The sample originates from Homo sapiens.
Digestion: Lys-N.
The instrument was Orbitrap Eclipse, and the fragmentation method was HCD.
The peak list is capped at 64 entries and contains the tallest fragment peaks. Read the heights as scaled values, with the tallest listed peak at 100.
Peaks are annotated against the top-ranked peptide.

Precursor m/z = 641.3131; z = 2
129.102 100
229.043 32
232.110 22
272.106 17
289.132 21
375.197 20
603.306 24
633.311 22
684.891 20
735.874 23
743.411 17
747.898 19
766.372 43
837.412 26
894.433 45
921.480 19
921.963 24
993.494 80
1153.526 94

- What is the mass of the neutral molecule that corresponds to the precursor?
  1280.612 Da, found by subtracting 1.00728 from the m/z and multiplying the difference by 2.

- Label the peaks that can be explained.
  y9	1153.526
y8	993.494
y7	894.433
y6	766.372
y5	603.306
b2	289.132
y3	375.197
b2-NH3	272.106

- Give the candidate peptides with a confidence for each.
  KC(cam)VQYLDRAE (very high, 99%)